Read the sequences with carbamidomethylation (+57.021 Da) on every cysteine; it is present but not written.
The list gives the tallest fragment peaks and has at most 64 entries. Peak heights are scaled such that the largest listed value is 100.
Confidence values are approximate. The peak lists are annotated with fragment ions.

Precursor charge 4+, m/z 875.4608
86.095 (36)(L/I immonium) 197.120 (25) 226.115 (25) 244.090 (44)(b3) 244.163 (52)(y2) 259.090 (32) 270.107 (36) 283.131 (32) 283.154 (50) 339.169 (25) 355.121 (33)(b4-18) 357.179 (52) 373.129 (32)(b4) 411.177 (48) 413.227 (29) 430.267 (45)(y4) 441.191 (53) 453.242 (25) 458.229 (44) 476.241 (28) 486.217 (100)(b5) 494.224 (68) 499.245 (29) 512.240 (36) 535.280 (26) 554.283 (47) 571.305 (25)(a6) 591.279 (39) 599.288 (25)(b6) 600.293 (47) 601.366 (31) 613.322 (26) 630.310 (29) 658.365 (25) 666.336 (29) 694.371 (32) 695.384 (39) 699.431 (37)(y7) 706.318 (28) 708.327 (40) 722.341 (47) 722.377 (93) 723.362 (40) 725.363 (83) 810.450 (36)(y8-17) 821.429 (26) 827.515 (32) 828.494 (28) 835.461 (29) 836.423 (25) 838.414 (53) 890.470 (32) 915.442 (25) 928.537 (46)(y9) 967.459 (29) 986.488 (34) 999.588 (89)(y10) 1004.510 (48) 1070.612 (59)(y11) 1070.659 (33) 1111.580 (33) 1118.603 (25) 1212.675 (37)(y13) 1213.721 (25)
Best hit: GGEELLPPESTPIPANLSQNLEAAAATQVAVSVPK, probability 0.90
Matched intensity: 28%
Backbone bonds with an ion: 11 of 34
Protein match: Eukaryotic translation initiation factor 4 gamma 1 (EIF4G1, Q04637)
Protein positions: 479-513
Species: Homo sapiens
Observed mass: 3497.814 Da

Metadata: Sample from Homo sapiens. Deep proteome profiling of a human induced pluripotent stem cell line by single-shot LC-MS/MS on a two-meter monolithic silica C18 capillary column without prefractionation. there are no experimental groups. Sample details: strain: 414C2 induced pluripotent stem cell line; material: cells. The digesting enzyme was trypsin. Source instrument: TripleTOF 5600.